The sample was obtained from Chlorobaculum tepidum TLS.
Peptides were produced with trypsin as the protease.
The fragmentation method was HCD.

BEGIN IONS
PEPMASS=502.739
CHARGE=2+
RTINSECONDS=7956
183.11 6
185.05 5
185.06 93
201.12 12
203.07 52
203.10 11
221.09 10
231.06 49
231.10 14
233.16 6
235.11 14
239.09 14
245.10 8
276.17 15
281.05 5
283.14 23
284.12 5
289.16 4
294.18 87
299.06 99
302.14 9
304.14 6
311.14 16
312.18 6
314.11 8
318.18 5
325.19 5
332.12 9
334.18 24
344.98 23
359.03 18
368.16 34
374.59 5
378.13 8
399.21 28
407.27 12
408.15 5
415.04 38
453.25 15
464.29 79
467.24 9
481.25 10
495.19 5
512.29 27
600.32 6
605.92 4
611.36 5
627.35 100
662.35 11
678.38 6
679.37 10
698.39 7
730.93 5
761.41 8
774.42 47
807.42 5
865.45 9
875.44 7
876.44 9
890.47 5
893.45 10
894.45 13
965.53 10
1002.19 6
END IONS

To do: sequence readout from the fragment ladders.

The precursor, m/z 502.739 with charge state 2+, has neutral mass 1003.463 Da.

y ions in order from the C-terminus, measured from water plus a proton (19.018):
y2 294.18: +275.16 = perhaps F + K (order unknown)
y3 407.27: +113.09 = L/I
y4 464.29: +57.02 = G
y5 627.35: +163.06 = Y
y6 774.42: +147.07 = F
Spacing between the final y ion and MH+: 230.05 = a gap consistent with D + D

b ions read from the N-terminal end; the starting point is a proton (1.007):
b2 231.06: +230.05 = a gap consistent with D + D
b3 378.13: +147.07 = F

These steps get as far as {230.05}FYGL{275.16}, leaving the gaps open. L = Leu or Ile.

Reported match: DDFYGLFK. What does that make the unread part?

230.05 = DD (calculated 230.054)
275.16 = FK (calculated 275.163)
Whole peptide: calculated 1003.465 Da, measured 1003.463.

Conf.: 0.99
Peak identities:
627.35 → y5
294.18 → y2
464.29 → y4
203.07 → a2
231.06 → b2
774.42 → y6
368.16 → FYG internal
334.18 → YGL internal
276.17 → y2-H2O
407.27 → y3
481.25 → FYGL internal
378.13 → b3
318.18 → GLF internal
Apparently also in the isolation window: FYRPLESVLSHR, 3+, precursor 501.94. Ions: b2 311.14, y2 312.18, y3 399.21, b3 467.24, y4 512.29, y5 611.36, y6 698.39, b7 893.45